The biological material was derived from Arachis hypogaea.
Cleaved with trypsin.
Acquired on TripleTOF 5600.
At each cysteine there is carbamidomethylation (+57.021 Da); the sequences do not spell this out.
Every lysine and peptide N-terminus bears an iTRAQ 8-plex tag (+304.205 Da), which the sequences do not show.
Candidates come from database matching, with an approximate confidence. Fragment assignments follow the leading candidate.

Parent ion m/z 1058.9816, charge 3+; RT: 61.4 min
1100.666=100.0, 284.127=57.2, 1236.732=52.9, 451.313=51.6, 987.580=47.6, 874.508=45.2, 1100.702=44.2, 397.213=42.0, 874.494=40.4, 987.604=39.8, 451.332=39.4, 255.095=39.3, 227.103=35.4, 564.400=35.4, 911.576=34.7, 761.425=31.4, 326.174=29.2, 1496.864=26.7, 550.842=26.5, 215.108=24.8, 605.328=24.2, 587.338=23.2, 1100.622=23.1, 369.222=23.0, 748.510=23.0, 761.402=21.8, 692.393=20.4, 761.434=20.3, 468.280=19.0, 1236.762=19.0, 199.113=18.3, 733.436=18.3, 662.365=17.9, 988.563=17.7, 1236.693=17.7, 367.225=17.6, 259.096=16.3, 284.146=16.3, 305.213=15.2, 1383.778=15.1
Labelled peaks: 451.313 -> y1 +K, 564.400 -> y2 +L, 748.510 -> y4 +AL, 911.576 -> y5 +Y, 1236.762 -> y8 +PEV, 468.280 -> b1 +Y, 605.328 -> b2 +H, 662.365 -> b3 +G, 761.425 -> b4 +V, 874.508 -> b5 +I, 987.604 -> b6 +L, 1100.666 -> b7 +L, 550.842 -> b7^2+, 1383.778 -> b10 +PEG, 692.393 -> b10^2+, 1496.864 -> b11 +L, 227.103 -> internal PE, 305.213 -> intact tag
Assignment: YHGVILLPEGLIESIPEVYALLK (99%)
Molecular formula: C137[13C]14H244N32[15N]2O39
Calculated mass: 3173.8565 Da
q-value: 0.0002
From protein: Pyrophosphate--fructose 6-phosphate 1-phosphotransferase subunit alpha (PFP-ALPHA, A0A445B0R4)
Location: 381-403
Species: Arachis hypogaea
Residues whose order the peaks leave open: P8-G10, I12-I15, P16-V18, A20-L21